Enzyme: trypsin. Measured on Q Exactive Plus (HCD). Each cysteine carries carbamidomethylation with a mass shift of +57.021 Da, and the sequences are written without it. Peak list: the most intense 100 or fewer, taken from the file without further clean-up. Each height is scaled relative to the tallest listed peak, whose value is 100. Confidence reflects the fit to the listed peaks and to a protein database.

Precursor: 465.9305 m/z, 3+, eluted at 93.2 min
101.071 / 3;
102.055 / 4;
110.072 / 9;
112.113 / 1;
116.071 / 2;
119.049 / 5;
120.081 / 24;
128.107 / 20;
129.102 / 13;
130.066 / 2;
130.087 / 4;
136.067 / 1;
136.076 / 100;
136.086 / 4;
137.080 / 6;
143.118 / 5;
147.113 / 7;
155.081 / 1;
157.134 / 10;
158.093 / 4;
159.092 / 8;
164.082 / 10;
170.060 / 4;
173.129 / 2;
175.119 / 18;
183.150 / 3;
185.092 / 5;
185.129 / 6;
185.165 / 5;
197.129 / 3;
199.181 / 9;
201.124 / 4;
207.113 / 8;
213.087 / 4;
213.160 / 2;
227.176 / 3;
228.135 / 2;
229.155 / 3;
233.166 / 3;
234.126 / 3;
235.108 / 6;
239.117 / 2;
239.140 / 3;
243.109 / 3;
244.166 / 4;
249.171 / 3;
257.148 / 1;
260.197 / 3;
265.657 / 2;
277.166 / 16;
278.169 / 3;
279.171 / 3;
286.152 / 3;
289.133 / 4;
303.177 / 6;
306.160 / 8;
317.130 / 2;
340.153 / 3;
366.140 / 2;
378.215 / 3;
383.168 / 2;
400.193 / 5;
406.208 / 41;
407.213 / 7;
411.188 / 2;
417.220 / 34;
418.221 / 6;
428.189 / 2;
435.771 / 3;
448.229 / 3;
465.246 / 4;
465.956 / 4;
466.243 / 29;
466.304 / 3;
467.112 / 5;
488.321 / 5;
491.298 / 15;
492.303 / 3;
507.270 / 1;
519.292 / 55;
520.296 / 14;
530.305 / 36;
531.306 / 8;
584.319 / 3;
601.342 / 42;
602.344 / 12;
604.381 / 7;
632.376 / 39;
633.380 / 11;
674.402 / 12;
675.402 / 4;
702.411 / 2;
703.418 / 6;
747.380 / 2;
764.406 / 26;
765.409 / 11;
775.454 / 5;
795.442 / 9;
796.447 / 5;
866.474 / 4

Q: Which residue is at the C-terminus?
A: R, that is, arginine.

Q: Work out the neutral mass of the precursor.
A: 1394.770 Da, which is the difference m/z − 1.00728 multiplied by 3.

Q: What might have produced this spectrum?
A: [+26.0157]-HLEIIYAINQR (85%)

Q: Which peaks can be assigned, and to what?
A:
ion	m/z
imm. Q	101.071
imm. E	102.055
imm. H	110.072
imm. Y	136.076
a1	136.086
imm. Y 13C	137.080
internal AI-CO	157.134
y1-NH3	158.093
b1	164.082
y1	175.119
internal AI	185.129
internal II-CO	199.181
internal YA-CO	207.113
internal II	227.176
internal IN	228.135
internal YA	235.108
internal NQ	243.109
a2	249.171
y4++	265.657
b2	277.166
b2 13C	278.169
y2-NH3	286.152
y2	303.177
a3	378.215
y3-NH3	400.193
b3	406.208
b3 13C	407.213
y3	417.220
y3 13C	418.221
a4	491.298
a4 13C	492.303
b4	519.292
b4 13C	520.296
y4	530.305
y4 13C	531.306
y5-NH3	584.319
y5	601.342
y5 13C	602.344
a5	604.381
b5	632.376
b5 13C	633.380
y6-NH3	747.380
y6	764.406
y6 13C	765.409
b6	795.442
b6 13C	796.447
b7	866.474

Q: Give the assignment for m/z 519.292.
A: Ion b4 is the peak at m/z 519.292: the first 4 residues (HLEI), charge 1+.